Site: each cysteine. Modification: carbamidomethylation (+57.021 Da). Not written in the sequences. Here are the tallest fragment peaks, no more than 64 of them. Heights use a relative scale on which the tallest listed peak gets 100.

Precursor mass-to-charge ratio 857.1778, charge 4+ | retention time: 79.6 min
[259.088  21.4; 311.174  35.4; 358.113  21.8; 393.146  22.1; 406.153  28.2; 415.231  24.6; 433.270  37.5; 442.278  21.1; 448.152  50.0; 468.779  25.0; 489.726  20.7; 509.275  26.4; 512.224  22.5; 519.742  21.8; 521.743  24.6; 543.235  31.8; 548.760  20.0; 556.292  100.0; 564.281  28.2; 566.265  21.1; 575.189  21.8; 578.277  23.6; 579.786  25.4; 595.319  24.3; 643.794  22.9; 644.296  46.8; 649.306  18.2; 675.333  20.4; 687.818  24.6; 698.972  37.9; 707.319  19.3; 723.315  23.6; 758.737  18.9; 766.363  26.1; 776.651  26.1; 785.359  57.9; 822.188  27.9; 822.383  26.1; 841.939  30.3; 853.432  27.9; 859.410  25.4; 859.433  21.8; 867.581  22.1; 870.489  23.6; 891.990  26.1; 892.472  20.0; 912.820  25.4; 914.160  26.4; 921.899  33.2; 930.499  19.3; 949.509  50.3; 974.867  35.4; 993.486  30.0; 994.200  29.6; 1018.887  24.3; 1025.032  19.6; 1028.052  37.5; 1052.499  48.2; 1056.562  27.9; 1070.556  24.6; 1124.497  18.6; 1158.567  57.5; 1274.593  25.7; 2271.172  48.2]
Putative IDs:
- DM[Oxidation]NAGSVHTLIMSGVNPVYTLADSASFVSGLKK [low, 60%]
- another sequence or form [low, 40%]
Peak assignments:
b8-NH3^2 406.153
b4 448.152
y9^2 468.779
b10^2 521.743
b11^2 578.277
b12^2 643.794
b14-NH3^2 707.319
b16^2 822.383
y17^2 891.990
b20^2 1052.499
y21^2 1070.556
y22 2271.172

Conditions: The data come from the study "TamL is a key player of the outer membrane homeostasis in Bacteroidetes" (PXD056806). In terms of species, the sample is from Flavobacterium johnsoniae. Sample conditions: medium: CYE medium. Peptides were generated by digestion with trypsin. Data were collected on timsTOF Pro.